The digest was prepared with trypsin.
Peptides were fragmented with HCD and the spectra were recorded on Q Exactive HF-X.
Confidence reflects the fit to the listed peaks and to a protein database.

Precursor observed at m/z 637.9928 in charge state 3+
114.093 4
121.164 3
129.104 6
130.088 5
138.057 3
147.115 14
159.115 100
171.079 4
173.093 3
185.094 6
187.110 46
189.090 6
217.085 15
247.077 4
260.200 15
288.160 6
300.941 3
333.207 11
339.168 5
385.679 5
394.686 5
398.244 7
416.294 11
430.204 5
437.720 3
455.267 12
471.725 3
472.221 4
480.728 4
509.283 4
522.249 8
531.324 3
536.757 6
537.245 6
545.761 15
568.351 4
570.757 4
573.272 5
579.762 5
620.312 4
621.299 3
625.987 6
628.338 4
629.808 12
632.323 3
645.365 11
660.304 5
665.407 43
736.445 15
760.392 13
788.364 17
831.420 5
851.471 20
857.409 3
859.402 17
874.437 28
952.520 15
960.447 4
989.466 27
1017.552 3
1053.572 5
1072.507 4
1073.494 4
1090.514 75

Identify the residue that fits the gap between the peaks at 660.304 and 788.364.
Delta = 128.060; match: glutamine (Q) (residue mass 128.059).

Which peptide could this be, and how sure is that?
{"SVRDDSQATTDAPLGPGPK": "confident"}

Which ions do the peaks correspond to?
129.104,y1-H2O
130.088,y1-NH3
147.115,y1
159.115,a2
173.093,internal AT
187.110,b2
189.090,internal TD-CO
217.085,internal TD
333.207,y7²⁺
385.679,b7-H2O²⁺
394.686,b7²⁺
398.244,y4
430.204,b8²⁺
455.267,y5
471.725,b9-H2O²⁺
472.221,b9-NH3²⁺
480.728,b9²⁺
522.249,b10-H2O²⁺
568.351,y6
573.272,b5
579.762,b11-H2O²⁺
632.323,precursor-NH3³⁺
660.304,b6
665.407,y7
736.445,y8
788.364,b7
851.471,y9
859.402,b8
952.520,y10
960.447,b9
1053.572,y11
Apparently also in the isolation window: SVTDNDNDGVLK/2 at m/z 638.81, with y2 260.200, b3 288.160, y4 416.294, y5 531.324, y6 645.365, y7 760.392, y8 874.437, y9 989.466, y10 1090.514